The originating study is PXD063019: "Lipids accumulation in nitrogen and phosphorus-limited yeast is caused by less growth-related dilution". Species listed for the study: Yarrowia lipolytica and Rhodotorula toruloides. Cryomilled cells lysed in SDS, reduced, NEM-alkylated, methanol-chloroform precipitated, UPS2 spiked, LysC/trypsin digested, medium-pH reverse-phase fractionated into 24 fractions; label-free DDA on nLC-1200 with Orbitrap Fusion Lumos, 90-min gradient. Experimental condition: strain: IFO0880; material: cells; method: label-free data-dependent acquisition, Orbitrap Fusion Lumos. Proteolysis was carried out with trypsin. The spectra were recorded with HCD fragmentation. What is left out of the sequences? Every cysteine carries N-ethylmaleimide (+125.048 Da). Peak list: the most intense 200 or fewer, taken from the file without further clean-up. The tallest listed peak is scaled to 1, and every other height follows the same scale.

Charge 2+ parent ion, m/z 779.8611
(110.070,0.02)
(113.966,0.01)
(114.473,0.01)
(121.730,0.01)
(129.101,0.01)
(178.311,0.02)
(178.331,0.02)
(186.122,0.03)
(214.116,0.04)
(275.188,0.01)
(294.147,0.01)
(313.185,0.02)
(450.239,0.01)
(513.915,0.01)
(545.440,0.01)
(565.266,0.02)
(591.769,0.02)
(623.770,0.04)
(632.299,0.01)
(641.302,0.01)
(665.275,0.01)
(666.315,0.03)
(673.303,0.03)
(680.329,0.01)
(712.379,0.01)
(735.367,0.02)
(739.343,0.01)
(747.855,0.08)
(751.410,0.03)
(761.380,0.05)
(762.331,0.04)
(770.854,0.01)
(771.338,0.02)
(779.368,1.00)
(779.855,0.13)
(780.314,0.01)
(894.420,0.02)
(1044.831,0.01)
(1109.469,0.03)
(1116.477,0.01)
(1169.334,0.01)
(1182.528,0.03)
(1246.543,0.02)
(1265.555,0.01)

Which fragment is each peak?
110.070 is immonium H, 129.101 is y1-H2O, 186.122 is a2, 214.116 is b2, 294.147 is y2, 313.185 is b3, 450.239 is b4, 565.266 is b5, 591.769 is y10-CH4SO++, 623.770 is y10++, 641.302 is y11-CH4SO++, 665.275 is y5, 666.315 is b6, 673.303 is y11++, 747.855 is parent-CH4SO++, 761.380 is b7-H2O, 770.854 is parent-H2O++, 771.338 is parent-NH3++, 779.855 is parent++, 894.420 is b8, 1109.469 is y9, 1182.528 is y10-CH4SO, 1246.543 is y10, 1265.555 is b11

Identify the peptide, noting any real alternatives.
NVVHDTLDQNEM[+15.9949]K
Est. probability: 99%

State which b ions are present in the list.
b2, b3, b4, b5, b6, b8 and b11.

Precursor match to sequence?
Calculated m/z: 779.8619; error: -1.1 ppm.

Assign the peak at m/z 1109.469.
The m/z 1109.469 peak is y9, meaning the last 9 residues (DTLDQNEMK), charge 1+.

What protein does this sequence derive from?
Succinate dehydrogenase [ubiquinone] flavoprotein subunit, mitochondrial (AAT19DRAFT_16281, A0A2T0A2W7, Rhodotorula toruloides), residues 616 to 628 (not unique: other genes encoding it, 3).